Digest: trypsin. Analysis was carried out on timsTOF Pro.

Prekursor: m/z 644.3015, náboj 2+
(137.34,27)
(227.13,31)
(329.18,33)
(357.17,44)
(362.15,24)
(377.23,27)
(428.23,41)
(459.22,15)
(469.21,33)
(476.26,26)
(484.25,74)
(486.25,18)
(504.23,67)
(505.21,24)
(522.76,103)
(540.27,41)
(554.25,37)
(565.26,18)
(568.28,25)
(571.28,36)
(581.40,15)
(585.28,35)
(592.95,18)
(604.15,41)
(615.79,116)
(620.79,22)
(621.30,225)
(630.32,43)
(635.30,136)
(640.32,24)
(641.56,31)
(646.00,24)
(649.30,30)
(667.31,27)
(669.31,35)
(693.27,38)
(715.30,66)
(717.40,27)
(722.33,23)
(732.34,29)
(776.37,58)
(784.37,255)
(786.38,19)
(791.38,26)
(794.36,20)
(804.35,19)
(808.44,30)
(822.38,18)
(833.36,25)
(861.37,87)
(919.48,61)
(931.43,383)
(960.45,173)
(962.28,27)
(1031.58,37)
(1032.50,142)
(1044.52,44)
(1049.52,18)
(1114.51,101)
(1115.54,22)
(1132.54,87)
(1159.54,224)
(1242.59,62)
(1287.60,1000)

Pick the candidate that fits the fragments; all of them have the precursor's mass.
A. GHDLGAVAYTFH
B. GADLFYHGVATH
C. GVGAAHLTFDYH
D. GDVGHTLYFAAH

Answer B: GADLFYHGVATH. Matched b and y fragment ions: 2 for A, 14 for B, 2 for C and 2 for D.

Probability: 99%
Matched peaks: 1287.60 p | 931.43 y8 | 784.37 y7 | 621.30 y6 | 1159.54 y10 | 960.45 b9 | 635.30 p-18^2 | 615.79 y11^2 | 522.76 y9^2 | 1114.51 b11-18 | 861.37 b8 | 1132.54 b11 | 484.25 y5 | 504.23 b5 | 1044.52 y9 | 357.17 b4 | 571.28 y10-18^2 | 329.18 a4 | 649.30 b6-18 | 667.31 b6 | 505.21 internal FYHG | 804.35 b7